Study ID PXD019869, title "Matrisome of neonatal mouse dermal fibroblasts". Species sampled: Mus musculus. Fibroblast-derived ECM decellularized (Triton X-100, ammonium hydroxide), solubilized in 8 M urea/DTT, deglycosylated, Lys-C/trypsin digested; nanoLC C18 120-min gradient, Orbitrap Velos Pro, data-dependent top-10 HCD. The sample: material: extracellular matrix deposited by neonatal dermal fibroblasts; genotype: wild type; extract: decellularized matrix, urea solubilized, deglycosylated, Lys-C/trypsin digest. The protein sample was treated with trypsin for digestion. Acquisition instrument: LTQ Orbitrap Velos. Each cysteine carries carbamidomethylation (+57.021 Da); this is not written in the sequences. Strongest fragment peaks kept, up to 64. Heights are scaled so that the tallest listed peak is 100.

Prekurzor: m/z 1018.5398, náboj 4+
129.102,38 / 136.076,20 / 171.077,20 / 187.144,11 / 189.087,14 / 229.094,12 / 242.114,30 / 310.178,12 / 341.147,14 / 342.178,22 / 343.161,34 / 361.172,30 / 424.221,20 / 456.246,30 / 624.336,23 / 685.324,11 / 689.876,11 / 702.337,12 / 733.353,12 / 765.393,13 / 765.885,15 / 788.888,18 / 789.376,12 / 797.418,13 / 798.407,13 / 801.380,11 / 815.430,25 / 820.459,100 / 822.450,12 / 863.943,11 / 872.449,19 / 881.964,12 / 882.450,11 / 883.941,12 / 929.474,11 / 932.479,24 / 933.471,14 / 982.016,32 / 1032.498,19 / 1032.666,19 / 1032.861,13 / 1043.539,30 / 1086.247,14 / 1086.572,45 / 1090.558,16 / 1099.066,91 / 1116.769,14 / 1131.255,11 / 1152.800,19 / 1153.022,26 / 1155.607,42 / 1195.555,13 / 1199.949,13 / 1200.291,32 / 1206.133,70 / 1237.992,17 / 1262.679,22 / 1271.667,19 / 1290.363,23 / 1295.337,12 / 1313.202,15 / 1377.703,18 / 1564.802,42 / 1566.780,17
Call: STATINNIKPGADYTITLYAVTGRGDSPASSKPVSINYK, 0.90
PTMs: none
Elemental formula: C179H288N48O60
Error: +8.4 ppm
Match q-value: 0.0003
Protein: Fibronectin (Fn1, P11276)
Location: 1591-1629
Taxon: Mus musculus
Precursor neutral mass: 4070.130 Da
Fragment ions: y7 at 820.459; y21 2+ at 1099.066; y23 2+ at 1206.133; y22 2+ at 1155.607; y30 2+ at 1564.802; y1-H2O at 129.102; b4-H2O at 343.161; y19 2+ at 982.016; y34 3+ iso1 at 1200.291; b3-H2O at 242.114; y30 3+ at 1043.539; b4 at 361.172; b5-H2O at 456.246; b8 at 815.430; y18 2+ at 932.479; y5 at 624.336; y24 2+ at 1262.679; internal INN at 342.178; immonium Y at 136.076; b2-H2O at 171.077; y3 at 424.221; b17-H2O 2+ at 872.449; y21-NH3 2+ at 1090.558; y25 2+ at 1313.202; b15-NH3 2+ at 765.885; b2 at 189.087; internal PGAD at 341.147; y31 3+ at 1086.247; b8-NH3 at 798.407; b15-H2O 2+ at 765.393; b8-H2O at 797.418; y34 3+ at 1199.949; internal NN at 229.094; y17 2+ at 881.964; b7 at 702.337; y2 at 310.178; b18-NH3 2+ at 929.474; b7-NH3 at 685.324